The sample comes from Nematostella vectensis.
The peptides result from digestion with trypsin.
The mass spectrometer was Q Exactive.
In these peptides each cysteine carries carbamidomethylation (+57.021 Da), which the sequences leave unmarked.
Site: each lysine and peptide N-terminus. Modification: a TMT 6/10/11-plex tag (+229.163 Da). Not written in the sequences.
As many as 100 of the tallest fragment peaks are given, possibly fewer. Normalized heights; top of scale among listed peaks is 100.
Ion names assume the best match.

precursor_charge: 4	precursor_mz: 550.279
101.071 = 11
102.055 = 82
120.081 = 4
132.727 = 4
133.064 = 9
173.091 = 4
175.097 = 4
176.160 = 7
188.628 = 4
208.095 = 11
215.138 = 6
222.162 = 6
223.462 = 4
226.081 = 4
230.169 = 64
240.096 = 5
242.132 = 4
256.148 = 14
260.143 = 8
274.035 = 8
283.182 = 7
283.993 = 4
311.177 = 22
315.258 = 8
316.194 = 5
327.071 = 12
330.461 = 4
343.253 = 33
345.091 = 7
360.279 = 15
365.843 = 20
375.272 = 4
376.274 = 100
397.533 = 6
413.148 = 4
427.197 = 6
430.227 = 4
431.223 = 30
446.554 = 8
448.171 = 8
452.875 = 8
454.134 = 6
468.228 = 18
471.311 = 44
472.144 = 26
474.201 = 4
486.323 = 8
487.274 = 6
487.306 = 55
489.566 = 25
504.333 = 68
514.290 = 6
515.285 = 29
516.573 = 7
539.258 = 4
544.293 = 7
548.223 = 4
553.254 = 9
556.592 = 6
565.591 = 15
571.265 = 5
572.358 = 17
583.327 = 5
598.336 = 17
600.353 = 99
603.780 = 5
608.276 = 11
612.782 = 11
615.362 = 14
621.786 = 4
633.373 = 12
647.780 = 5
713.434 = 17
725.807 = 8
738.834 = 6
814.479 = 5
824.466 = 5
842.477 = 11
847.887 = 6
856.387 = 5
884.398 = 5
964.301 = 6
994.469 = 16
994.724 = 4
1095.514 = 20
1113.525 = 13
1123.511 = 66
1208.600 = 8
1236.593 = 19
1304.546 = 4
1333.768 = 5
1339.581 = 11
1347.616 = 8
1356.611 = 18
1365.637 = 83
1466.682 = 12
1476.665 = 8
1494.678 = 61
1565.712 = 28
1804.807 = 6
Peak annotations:
376.274	y1
504.333	y2
633.373	y3
621.786	y8 2+
1356.611	y9
343.253	b1
471.311	b2
600.353	b3
713.434	b4
842.477	b5
1123.511	b7
1236.593	b8
1365.637	b9
1494.678	b10
1565.712	b11
486.323	y2-H2O
487.306	y2-NH3
615.362	y3-H2O
612.782	y8-H2O 2+
1339.581	y9-NH3
583.327	b3-NH3
824.466	b5-H2O
1347.616	b9-H2O
1476.665	b10-H2O
1804.807	b13-H2O
315.258	a1
572.358	a3
814.479	a5
1095.514	a7
1208.600	a8
1466.682	a10
101.071	Q immonium
102.055	E immonium
230.169	tag ion
Interpretation: LQELENELEEAEQK + a potassium ion in place of a proton (+37.956 Da) (site open)
How sure: probable, 90%
Neutral mass: 2197.087 Da